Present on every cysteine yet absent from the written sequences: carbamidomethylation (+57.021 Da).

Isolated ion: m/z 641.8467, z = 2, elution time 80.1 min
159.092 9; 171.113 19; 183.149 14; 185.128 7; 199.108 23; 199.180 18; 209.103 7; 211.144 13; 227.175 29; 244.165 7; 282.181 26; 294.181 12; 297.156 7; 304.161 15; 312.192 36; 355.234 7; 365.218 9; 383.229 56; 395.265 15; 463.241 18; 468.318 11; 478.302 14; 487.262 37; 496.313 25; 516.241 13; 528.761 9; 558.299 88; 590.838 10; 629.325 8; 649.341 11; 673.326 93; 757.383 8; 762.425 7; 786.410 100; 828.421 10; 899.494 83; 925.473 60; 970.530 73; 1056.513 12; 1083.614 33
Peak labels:
304.161,y2
516.241,y4
629.325,y5
757.383,y6
828.421,y7
925.473,y8
463.241,y8++
1056.513,y9
528.761,y9++
227.175,b2
199.180,a2
Proposed sequence: LLMPAQLPDER (confidence 99%)
PTMs: none | Monoisotopic mass: 1281.6751 Da | Bond coverage: 7 of 10 | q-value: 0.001 | Residues whose order the peaks leave open: P8-D9, E10-R11
Further peaks fit a co-eluting peptide: TPLALLDAPASGR, 2+, precursor 641.36. Ions: b2 199.108, b3 312.192, b4 383.229, y5 487.262, b5 496.313, y6 558.299, y7 673.326, y8 786.410, y9 899.494, y10 970.530, y11 1083.614

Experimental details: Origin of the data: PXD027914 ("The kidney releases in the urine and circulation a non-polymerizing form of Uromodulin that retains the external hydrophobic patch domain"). Sample conditions: organism: Homo sapiens; method: Orbitrap Fusion Lumos, trypsin digest, EThcD. Proteins were digested with trypsin. The fragments were produced by HCD.